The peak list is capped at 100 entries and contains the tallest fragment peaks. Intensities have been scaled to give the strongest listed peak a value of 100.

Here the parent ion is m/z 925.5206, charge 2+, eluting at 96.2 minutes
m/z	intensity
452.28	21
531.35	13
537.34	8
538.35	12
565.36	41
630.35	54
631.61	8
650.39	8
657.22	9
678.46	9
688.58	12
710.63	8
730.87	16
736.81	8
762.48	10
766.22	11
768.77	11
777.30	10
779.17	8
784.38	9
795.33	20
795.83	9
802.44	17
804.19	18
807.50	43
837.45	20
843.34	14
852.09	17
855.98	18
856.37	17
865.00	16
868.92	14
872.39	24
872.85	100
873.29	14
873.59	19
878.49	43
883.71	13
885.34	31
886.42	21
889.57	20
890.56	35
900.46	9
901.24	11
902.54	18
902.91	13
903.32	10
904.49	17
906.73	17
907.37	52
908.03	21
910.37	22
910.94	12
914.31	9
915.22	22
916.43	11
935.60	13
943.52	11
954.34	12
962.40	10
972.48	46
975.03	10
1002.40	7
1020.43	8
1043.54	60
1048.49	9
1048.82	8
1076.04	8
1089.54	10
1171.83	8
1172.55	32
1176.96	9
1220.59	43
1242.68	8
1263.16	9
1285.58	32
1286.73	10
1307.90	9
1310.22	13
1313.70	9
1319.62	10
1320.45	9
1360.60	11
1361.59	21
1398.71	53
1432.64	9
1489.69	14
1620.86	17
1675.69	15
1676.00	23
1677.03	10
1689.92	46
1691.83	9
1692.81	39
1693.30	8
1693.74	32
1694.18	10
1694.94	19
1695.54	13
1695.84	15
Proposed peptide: [+304.2071]-FLLEAGLGDVAVADR (65%); or [+304.2071]-FLLEAGIGDVAVADR (30%)
Leucine and isoleucine cannot be told apart here.
Observed mass: 1849.027 Da
Ions assigned, assuming the first:
  452.28 b1
  531.35 y5
  537.34 a2
  565.36 b2
  630.35 y6
  650.39 a3
  678.46 b3
  784.38 y8-H2O
  802.44 y8
  807.50 b4
  878.49 b5
  935.60 b6
  972.48 y10
  1043.54 y11
  1048.82 b7
  1172.55 y12
  1220.59 b9
  1285.58 y13
  1286.73 y13 13C
  1398.71 y14
  1676.00 b14
  1677.03 b14 13C

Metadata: Organism: Streptomyces formicae. The sample: material: whole-cell biomass; medium: SFM agar; time: 5 days growth. The protease here was trypsin. How were the spectra acquired? On Orbitrap Eclipse, using CID. MS2 resolution: low (0.5 m/z tolerance).